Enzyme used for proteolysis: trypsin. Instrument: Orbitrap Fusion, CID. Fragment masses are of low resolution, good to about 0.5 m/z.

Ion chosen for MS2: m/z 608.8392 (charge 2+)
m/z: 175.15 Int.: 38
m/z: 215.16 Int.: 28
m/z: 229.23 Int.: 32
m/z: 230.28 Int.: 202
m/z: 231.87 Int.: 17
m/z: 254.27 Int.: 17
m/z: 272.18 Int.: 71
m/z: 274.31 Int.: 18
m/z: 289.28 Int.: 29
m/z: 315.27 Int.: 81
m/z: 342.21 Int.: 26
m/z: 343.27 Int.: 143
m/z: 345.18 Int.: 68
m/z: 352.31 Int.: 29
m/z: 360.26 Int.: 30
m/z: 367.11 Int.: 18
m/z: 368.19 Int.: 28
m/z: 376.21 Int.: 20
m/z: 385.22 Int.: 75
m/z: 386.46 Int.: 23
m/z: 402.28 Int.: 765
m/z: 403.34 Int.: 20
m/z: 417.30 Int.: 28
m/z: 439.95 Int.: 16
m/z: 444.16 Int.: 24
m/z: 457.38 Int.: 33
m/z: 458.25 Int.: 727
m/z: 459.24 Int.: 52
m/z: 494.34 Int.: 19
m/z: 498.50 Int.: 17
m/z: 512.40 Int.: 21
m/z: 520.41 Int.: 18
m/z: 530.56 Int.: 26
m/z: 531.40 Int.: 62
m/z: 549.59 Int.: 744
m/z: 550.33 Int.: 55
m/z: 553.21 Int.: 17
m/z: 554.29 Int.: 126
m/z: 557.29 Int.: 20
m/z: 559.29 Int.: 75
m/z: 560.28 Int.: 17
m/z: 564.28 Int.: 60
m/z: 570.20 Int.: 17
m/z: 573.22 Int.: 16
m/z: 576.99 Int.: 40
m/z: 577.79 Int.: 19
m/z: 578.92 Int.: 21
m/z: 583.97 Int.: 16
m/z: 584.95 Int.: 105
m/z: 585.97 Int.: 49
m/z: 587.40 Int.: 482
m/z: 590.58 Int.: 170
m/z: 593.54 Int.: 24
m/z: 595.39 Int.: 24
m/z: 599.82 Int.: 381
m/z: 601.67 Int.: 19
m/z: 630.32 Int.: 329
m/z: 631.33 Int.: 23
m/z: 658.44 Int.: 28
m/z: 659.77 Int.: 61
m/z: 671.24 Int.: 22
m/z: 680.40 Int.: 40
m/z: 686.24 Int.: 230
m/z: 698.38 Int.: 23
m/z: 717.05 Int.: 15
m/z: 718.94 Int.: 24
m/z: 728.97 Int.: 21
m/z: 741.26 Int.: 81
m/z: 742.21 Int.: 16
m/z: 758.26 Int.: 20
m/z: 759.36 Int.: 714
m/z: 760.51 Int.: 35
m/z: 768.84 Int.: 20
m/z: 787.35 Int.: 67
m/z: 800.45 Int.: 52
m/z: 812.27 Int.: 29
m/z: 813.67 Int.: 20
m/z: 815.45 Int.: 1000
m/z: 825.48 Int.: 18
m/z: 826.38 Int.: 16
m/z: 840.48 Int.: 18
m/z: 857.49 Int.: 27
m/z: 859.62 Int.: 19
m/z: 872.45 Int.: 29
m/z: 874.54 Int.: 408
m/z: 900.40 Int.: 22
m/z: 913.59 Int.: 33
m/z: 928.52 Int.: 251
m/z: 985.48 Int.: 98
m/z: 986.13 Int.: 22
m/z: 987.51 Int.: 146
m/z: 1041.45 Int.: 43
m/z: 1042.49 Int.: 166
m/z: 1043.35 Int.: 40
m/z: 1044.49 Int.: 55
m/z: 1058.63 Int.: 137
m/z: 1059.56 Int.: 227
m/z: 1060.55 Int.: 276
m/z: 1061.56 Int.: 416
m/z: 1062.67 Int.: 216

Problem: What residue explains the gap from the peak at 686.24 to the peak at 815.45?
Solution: The distance between the peaks is 129.21, which fits the residue mass of glutamate (E), 129.04.

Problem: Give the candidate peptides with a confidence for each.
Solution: [TMT6plex]-LDEVELGGR [high]

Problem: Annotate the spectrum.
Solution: y_1 = 175.15; y_3 = 289.28; y_4 = 402.28; y_5 = 531.40; y_6 = 630.32; y_7 = 759.36; y_8 = 874.54; b_1 = 343.27; b_2 = 458.25; b_3 = 587.40; b_4 = 686.24; b_5 = 815.45; b_6 = 928.52; b_7 = 985.48; b_8 = 1042.49; y_2-NH3 = 215.16; y_3-NH3 = 272.18; y_4-NH3 = 385.22; a_1 = 315.27; a_3 = 559.29; p-H2O++ = 599.82; y_4 iso1 = 403.34; b_2 iso1 = 459.24; y_6 iso1 = 631.33; y_7 iso1 = 760.51; b_8 iso1 = 1043.35

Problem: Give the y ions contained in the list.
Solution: y1, y3, y4, y5, y6, y7 and y8.